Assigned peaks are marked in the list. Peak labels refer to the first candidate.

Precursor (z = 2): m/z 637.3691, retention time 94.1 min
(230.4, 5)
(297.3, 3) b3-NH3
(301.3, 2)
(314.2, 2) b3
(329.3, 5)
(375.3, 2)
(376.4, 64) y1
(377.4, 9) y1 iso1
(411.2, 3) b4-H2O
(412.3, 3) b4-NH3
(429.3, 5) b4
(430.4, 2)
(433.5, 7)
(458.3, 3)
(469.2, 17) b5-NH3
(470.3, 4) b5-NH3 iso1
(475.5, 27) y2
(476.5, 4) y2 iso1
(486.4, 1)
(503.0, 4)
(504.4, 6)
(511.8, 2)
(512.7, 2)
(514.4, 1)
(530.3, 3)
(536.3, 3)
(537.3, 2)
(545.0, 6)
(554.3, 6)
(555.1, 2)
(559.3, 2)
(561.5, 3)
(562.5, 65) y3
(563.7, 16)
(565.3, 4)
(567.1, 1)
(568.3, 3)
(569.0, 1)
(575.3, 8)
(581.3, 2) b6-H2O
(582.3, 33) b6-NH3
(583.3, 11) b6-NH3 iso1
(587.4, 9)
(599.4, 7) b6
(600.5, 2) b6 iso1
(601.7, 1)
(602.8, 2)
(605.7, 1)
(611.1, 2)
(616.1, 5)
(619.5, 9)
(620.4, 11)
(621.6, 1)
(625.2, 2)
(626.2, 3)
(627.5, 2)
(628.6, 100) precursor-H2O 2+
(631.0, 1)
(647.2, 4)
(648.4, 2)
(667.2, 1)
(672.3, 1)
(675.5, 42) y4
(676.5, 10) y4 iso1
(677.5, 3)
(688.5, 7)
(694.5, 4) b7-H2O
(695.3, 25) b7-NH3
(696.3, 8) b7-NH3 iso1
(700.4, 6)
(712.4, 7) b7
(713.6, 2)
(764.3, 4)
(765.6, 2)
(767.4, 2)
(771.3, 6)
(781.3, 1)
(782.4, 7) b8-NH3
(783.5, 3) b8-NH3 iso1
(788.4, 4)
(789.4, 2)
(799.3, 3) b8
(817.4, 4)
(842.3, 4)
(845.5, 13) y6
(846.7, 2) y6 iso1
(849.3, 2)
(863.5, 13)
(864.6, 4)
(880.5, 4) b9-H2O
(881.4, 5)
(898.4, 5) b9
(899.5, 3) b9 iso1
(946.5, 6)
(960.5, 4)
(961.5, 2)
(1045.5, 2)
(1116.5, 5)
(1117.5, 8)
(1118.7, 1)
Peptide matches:
1. QGQDGLLSVK(+229.16) (99%)
Molecular formula: C52[13C]4H97N14[15N]O18
Matched intensity: 65%
Backbone bonds with an ion: 6 of 9
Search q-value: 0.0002
Protein's organism: Mus musculus
Order not fixed by the main ion series: Q1-Q3, G5-L6

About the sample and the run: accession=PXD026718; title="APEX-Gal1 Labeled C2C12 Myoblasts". Sample: Mus musculus. Recorded for this sample: strain: C2C12; material: myoblast cells; treatment: APEX-galectin-1 proximity labeling; extract: streptavidin enrichment of biotinylated proteins. Digestion of the proteins employed trypsin. Acquired on Orbitrap Fusion with CID. Expect fragment mass errors of up to 0.5 m/z.